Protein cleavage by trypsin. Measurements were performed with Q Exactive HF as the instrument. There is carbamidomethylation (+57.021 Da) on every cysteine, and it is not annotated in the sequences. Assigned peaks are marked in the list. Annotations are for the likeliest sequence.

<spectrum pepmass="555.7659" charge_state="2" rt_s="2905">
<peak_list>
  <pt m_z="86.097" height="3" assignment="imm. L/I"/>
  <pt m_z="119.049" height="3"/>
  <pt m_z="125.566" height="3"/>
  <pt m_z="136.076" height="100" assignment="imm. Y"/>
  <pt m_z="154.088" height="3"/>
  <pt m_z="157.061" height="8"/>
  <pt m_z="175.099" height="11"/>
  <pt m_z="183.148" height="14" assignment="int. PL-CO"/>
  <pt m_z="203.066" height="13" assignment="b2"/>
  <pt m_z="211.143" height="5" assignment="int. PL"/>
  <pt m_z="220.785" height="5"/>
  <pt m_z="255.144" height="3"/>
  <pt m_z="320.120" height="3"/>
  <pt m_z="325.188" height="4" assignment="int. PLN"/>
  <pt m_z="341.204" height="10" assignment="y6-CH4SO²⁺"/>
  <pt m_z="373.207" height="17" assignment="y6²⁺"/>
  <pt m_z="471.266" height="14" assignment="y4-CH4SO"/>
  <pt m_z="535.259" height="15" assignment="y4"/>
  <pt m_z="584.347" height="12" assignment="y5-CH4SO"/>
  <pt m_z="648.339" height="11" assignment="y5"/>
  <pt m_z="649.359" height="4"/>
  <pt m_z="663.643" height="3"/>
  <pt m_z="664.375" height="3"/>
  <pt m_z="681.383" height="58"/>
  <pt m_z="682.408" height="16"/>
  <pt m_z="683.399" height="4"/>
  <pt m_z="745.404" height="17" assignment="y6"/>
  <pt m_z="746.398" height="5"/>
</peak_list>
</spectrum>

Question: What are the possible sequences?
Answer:
- SDYPLNVM[Oxidation]R | 0.99

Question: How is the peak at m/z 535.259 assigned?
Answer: m/z 535.259: y4, the last 4 residues (NVMR), charge 1+.

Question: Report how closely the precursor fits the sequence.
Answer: -0.3 ppm, based on a calculated m/z of 555.7660.

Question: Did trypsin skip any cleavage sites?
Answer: Missed sites: 0.

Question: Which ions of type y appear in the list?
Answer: y4, y5 and y6.